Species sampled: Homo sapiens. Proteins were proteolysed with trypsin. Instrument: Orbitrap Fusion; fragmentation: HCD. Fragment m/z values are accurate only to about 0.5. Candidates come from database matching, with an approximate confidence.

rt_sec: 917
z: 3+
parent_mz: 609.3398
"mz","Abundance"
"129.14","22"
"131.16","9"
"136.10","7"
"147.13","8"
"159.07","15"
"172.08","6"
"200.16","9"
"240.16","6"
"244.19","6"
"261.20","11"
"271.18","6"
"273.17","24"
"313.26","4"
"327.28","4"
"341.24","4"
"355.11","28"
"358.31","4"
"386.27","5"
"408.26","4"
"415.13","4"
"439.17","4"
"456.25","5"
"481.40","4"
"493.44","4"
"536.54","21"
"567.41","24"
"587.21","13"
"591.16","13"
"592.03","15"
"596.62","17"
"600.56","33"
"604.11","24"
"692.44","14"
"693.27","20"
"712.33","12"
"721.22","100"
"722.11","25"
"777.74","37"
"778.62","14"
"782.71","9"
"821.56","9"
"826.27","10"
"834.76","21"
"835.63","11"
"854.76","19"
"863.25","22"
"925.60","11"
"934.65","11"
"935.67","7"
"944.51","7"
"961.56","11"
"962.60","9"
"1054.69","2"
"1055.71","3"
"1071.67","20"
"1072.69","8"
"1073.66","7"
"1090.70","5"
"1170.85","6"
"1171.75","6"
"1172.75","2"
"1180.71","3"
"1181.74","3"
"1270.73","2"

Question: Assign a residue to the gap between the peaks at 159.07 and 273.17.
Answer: The observed gap, 114.10, agrees with the residue mass of asparagine (N), 114.04.

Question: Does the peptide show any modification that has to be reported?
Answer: Modifications to report: none.

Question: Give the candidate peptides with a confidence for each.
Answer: TGNLGNVVHIERFKNK
Match probability: 0.99

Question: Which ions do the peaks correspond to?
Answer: y1-H2O 129.14, a2 or y2++ 131.16, y1 147.13, b2 159.07, y2-NH3 244.19, y2 261.20, b3 273.17, b4 386.27, y8++ 536.54, y5 692.44, y12++ 721.22, y13++ 777.74, y6 821.56, y14++ 834.76, y15++ 863.25, y7 934.65, y7 isotope 935.67, y8-NH3 1054.69, y8 1071.67, y8 isotope 1072.69, y9 1170.85

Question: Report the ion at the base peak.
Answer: You are looking at y12++ at m/z 721.22, which corresponds to the last 12 residues (GNVVHIERFKNK), charge 2+.

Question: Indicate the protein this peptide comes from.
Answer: Ribosomal protein eL22-like (RPL22L1, Q6P5R6), residues 48 to 63.

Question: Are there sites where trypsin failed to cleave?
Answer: 2, namely after R12 and K14.